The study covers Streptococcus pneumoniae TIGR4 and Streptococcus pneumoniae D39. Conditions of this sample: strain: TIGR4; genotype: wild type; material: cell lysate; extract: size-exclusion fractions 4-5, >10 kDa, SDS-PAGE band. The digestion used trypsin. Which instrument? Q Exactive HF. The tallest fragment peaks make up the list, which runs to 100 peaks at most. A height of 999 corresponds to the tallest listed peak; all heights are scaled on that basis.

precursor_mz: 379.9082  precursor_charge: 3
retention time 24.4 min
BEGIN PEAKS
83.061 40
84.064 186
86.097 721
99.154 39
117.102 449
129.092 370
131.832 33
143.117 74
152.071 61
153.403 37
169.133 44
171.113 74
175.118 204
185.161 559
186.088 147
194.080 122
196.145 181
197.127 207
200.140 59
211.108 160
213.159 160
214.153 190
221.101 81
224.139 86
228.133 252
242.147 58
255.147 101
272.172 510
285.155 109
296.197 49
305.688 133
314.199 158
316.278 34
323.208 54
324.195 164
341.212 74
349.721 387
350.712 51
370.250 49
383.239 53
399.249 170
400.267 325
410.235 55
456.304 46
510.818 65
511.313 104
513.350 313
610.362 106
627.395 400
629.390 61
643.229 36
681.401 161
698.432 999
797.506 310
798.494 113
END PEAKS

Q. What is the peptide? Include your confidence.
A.
1) VQIVANLKPR, very high, 99%

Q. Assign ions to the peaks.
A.
imm L/I: 86.097
VA-CO internal: 143.117
VA internal: 171.113
y1: 175.118
AN internal: 186.088
a2: 200.140
b2-NH3: 211.108
IV internal: 213.159
b2: 228.133
y2-NH3: 255.147
y2: 272.172
VAN internal: 285.155
y5-NH3++: 305.688
y5++: 314.199
b3-H2O: 323.208
b3-NH3: 324.195
b3: 341.212
y6++: 349.721
y3-NH3: 383.239
y7++: 399.249
y3: 400.267
y9-NH3++: 511.313
y4: 513.350
y5-NH3: 610.362
y5: 627.395
y6-NH3: 681.401
y6: 698.432
y7: 797.506

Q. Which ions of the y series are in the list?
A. y1, y2, y3, y4, y5, y6 and y7.